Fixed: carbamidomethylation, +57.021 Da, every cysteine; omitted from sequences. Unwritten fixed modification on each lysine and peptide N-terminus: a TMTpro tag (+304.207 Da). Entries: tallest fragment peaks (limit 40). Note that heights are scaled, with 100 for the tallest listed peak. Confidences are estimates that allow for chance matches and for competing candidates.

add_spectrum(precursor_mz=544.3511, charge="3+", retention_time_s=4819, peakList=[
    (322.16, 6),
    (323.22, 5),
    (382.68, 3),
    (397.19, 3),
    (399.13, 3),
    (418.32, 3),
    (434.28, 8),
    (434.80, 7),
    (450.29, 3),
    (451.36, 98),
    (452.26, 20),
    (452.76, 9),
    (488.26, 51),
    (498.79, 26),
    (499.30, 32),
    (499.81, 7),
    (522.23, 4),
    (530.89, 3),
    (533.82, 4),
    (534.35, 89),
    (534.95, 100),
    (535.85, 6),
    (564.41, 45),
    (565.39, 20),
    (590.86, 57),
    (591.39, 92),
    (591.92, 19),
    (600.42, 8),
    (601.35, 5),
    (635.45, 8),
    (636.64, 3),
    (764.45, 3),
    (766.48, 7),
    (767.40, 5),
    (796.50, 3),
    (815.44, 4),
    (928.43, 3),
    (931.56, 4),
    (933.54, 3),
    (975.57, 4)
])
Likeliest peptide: VPVPVAEAIK (confidence 0.99)
Modifications: only the fixed ones; Calculated mass: 1630.0315 Da; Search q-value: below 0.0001; Protein match: GDP-mannose 6-dehydrogenase (KY5_0166c, A0A291Q116)
Fragment assignments:
| m/z | ion |
|---|---|
| 451.36 | y1 |
| 564.41 | y2 |
| 635.45 | y3 |
| 764.45 | y4 |
| 418.32 | y5²⁺ |
| 600.42 | b3 |
| 796.50 | b5 |
| 499.30 | b7²⁺ |
| 534.35 | b8²⁺ |
| 590.86 | b9²⁺ |
| 434.28 | b6²⁺ or y1-NH3 |
| 452.26 | y1 M+1 |
| 565.39 | y2 M+1 |
| 636.64 | y3 M+1 |

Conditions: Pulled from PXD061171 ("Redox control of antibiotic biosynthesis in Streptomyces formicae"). Organism(s): Streptomyces formicae. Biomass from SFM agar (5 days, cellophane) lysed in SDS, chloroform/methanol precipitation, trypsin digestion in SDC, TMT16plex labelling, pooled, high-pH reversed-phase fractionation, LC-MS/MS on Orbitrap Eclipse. Sample conditions: material: whole-cell biomass; medium: SFM agar; time: 5 days growth. The proteins were cleaved with trypsin. The mass spectrometer used was Orbitrap Eclipse, with CID as the fragmentation method. Fragments were measured at unit resolution, so match them within 0.5 m/z.